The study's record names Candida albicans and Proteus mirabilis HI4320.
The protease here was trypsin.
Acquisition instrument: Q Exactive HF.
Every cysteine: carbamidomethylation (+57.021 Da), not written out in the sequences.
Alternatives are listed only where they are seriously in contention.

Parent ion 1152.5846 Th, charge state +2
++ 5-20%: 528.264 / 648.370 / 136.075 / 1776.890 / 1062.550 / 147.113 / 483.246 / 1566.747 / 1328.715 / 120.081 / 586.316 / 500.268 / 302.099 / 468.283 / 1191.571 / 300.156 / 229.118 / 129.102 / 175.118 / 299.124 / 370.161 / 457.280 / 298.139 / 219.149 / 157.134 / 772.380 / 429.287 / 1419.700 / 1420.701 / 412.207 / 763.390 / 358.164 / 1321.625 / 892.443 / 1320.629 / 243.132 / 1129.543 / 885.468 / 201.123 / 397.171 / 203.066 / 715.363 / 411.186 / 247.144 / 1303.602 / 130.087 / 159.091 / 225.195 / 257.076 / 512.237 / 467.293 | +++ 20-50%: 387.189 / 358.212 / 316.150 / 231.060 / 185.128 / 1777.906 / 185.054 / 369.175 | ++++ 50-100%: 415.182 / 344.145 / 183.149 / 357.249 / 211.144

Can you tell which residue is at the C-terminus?
Lysine, written K.

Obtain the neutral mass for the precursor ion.
It comes to 2303.155 Da, via (m/z − 1.00728) × 2.

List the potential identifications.
N[Deamidated]DLALPIFVEEGLEDYQPIK (confidence 0.98)

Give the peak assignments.
120.081 [Imm-F], 129.102 [y1-H2O+], 130.087 [y1-NH3+], 136.075 [Imm-Y], 147.113 [y1+], 157.134 [LA-CO internal], 183.149 [LP-CO internal], 185.128 [LA internal], 201.123 [DL-CO internal], 203.066 [a2+], 211.144 [LP internal], 219.149 [FV-CO internal], 229.118 [DL internal], 231.060 [b2+], 243.132 [LE internal], 247.144 [FV internal], 300.156 [DLA internal], 316.150 [a3+], 344.145 [b3+], 357.249 [y3+], 358.212 [PIF internal], 387.189 [a4+], 397.171 [b4-H2O+], 415.182 [b4+], 457.280 [PIFV internal], 467.293 [y4-H2O+], 468.283 [y4-NH3+], 500.268 [a5+], 528.264 [b5+], 648.370 [y5+], 715.363 [PIFVEE internal], 763.390 [y6+], 885.468 [b8+], 892.443 [y7+], 1062.550 [y9+], 1191.571 [y10+], 1303.602 [y11-NH3+], 1320.629 [y11+], 1321.625 [y11+ isotope], 1419.700 [y12+], 1420.701 [y12+ isotope], 1566.747 [y13+], 1776.890 [y15+], 1777.906 [y15+ isotope]

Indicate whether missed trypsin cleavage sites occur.
None.

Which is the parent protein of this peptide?
Delta-aminolevulinic acid dehydratase (hemB, B4EX90, Proteus mirabilis), residues 31 to 50.